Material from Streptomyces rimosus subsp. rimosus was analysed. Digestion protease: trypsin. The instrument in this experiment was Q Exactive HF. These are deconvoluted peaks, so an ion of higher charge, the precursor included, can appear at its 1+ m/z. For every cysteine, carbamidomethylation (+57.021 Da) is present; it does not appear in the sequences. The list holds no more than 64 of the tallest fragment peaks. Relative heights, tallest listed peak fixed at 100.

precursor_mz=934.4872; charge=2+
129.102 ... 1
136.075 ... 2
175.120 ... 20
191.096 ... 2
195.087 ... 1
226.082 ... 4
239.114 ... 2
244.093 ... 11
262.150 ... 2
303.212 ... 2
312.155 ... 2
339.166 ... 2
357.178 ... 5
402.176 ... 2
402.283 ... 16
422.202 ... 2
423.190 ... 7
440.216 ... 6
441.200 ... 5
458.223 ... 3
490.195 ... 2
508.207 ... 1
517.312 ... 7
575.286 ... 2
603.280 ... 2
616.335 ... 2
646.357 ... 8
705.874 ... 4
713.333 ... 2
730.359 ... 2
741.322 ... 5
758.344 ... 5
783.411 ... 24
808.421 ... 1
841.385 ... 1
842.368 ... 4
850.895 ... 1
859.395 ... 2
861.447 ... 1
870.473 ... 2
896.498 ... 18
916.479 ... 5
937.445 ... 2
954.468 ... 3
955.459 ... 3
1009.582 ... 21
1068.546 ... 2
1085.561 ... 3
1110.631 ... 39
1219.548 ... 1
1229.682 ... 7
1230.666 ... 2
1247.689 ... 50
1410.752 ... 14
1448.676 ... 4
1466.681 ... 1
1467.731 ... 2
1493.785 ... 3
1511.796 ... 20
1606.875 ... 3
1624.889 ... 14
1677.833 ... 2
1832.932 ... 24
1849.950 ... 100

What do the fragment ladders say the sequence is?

The precursor sits at m/z 934.4872 with charge 2+, so the neutral mass is 1866.960 Da.

y series, C-terminal end first, starting from the mass of water plus a proton (19.018):
y1 175.120: +156.102 = R
y2 303.212: +128.092 = K
y3 402.283: +99.071 = V
y4 517.312: +115.029 = D
y5 646.357: +129.045 = E
y6 783.411: +137.054 = H
y7 896.498: +113.087 = L/I
y8 1009.582: +113.084 = L/I
y9 1110.631: +101.049 = T
y10 1247.689: +137.058 = H
y11 1410.752: +163.063 = Y
y12 1511.796: +101.044 = T
y13 1624.889: +113.093 = L/I
Intact peptide (MH+) less the final y ion: 243.08 = a gap that fits D + Q, or E + N (order open)

The b ladder begins at 1.007 (a proton) and is read from the N-terminus:
b2 244.093: +243.086 = a gap that fits D + Q, or E + N, or G + W (order open)
b3 357.178: +113.085 = L/I
b4 458.223: +101.045 = T
b6 758.344: +300.121 = a gap that fits H + Y, or N + W (order open)
b7 859.395: +101.051 = T
b9 1085.561: +226.166 = perhaps L/I + L/I
b(n) 1466.681: +381.120 = unidentified residues
Remainder from the last b ion to MH+ minus water: 383.28 = unidentified residues

These singly charged ions give only part of the sequence: <gap 243.086>LTYHTLLHEDVKR. I and L are not distinguished.

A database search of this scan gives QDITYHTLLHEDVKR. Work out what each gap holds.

QD weighs 243.086, for the gap of 243.086.
The peptide's calculated mass is 1866.959 Da.

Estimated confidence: 0.99
Fragment assignments:
1247.689,y10
1110.631,y9
783.411,y6
1009.582,y8
1511.796,y12
175.120,y1
896.498,y7
402.283,y3
1410.752,y11
1624.889,y13
244.093,b2
646.357,y5
1229.682,y10-H2O
517.312,y4
440.216,b4-H2O
741.322,b6-NH3
758.344,b6
357.178,b3
441.200,b4-NH3
1448.676,b12-H2O
705.874,y11++
226.082,b2-H2O
842.368,b7-NH3
1493.785,y12-H2O
955.459,b8-NH3
954.468,b8-H2O
458.223,b4
1606.875,y13-H2O
1085.561,b9
1068.546,b9-NH3
603.280,b5-H2O
730.359,a6
859.395,b7
303.212,y2
239.114,HT internal
339.166,b3-H2O
402.176,TYH internal
136.075,imm(Y)
1230.666,y10-NH3
841.385,b7-H2O
861.447,y14-H2O++
1466.681,b12